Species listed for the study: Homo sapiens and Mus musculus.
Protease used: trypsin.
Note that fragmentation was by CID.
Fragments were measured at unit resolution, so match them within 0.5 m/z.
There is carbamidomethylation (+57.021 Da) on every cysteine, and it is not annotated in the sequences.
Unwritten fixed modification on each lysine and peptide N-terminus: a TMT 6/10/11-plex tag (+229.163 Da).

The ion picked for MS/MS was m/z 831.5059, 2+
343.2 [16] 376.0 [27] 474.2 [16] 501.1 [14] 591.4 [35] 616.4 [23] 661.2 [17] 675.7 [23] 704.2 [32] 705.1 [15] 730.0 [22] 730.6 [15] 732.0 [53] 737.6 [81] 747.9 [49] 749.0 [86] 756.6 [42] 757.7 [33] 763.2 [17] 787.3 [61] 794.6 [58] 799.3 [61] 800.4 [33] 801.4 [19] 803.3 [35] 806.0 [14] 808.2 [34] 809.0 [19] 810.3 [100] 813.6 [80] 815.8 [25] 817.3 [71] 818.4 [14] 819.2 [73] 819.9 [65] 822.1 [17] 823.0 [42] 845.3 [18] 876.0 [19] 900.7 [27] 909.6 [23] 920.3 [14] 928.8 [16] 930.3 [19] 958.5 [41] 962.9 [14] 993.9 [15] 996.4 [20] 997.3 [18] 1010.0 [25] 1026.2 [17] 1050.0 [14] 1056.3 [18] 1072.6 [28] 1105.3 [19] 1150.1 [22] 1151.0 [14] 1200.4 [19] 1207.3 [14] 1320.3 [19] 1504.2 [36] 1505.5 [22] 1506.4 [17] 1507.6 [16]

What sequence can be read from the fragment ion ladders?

The neutral mass of the precursor (m/z 831.5059, 2+) is 1660.997 Da.

Stepping through the y ions from the C-terminus, beginning from water plus a proton (19.018):
y1 376.0: +357.0 = K(+229.16)
y3 591.4: +215.4 = possibly N + T, or Q + S (order not shown)
y4 704.2: +112.8 = L/I
y5 817.3: +113.1 = L/I
y6 930.3: +113.0 = L/I
y8 1072.6: +142.3 = a mass that would fit A + A
y9 1200.4: +127.8 = Q
Remaining mass between the last y ion and MH+: 461.6 = possibly M + T, after taking off the terminal +229.16 (order not shown)

From a start of one proton (1.007), the b ions read from the N-terminal end:
b ion 661.2: +660.2 = a gap, not read here
b ion 732.0: +70.8 = A
b ion 845.3: +113.3 = L/I
b ion 958.5: +113.2 = L/I

Given the precursor mass, the b ion at 661.2 and the y ion at 1072.6 break bonds that are 70.8 apart: A

From these steps alone: <gap 461.6>QAALLL<gap 215.4>K. L is written for L/I.

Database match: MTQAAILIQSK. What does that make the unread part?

461.6 Da is [TMT6plex]-MT, whose residues add up to 461.251.
215.4 Da is QS, whose residues add up to 215.091.
Peptide mass: 1660.995 Da (calculated).

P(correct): 0.99
Marked peaks:
  376.0 y1
  501.1 y7 2+
  591.4 y3
  661.2 b4
  704.2 y4
  705.1 y4 M+1
  732.0 b5
  817.3 y5
  818.4 y5 M+1
  822.1 precursor-H2O 2+
  845.3 b6
  930.3 y6
  958.5 b7
  1072.6 y8
  1200.4 y9